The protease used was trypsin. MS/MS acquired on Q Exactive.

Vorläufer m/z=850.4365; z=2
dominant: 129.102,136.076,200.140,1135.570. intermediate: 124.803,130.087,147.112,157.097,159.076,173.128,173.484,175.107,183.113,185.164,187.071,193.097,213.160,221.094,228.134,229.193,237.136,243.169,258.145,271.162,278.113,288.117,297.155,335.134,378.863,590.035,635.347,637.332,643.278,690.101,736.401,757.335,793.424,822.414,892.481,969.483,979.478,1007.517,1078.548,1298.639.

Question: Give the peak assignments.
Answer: a2 = 129.102; Y immonium = 136.076; b2 = 157.097; TG internal = 159.076; y2 = 175.107; IV-CO internal = 185.164; GE internal = 187.071; GY-CO internal = 193.097; NI-CO internal = 200.140; IV internal = 213.160; GY internal = 221.094; NI internal = 228.134; VH internal = 237.136; b3 = 258.145; YN internal = 278.113; TGE internal = 288.117; b4-H2O = 297.155; GYN internal = 335.134; b8 = 793.424; b9 = 892.481; b10 = 1007.517; b11 = 1078.548; b12 = 1135.570; b13 = 1298.639

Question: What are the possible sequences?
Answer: GVTGEIVHVDAGYNIVG
Match confidence: high